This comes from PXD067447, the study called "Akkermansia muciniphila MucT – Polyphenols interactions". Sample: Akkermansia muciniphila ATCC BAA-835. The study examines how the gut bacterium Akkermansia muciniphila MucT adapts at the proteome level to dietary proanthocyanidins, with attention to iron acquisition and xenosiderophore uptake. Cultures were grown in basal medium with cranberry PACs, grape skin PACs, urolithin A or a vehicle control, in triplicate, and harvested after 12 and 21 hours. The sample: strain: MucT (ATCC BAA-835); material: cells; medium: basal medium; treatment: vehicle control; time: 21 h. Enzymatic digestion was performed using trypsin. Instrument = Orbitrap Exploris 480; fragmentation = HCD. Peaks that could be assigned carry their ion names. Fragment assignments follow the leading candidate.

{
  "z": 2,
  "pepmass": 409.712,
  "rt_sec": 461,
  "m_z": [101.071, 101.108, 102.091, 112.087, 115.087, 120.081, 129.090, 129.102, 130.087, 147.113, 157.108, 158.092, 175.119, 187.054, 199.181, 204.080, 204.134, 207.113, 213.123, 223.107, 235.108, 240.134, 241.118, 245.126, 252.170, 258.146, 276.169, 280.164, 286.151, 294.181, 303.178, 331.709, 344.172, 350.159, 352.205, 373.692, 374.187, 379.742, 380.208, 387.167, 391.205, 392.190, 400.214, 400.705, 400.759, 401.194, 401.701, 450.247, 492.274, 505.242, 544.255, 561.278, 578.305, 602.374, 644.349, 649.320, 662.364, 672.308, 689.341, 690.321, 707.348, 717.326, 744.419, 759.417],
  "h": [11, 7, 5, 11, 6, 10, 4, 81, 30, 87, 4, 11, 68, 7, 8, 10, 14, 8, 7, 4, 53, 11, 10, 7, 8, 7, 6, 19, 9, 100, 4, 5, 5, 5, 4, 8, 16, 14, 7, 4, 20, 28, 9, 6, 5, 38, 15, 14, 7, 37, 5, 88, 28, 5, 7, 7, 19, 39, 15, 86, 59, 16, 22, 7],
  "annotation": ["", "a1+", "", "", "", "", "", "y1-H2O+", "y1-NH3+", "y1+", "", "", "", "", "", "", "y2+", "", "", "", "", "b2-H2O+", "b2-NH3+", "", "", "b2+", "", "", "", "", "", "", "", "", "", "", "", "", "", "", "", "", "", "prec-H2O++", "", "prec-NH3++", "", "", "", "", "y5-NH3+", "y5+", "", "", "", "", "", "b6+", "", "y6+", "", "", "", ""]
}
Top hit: KEEMPGK 75%
Measured neutral mass: 817.409 Da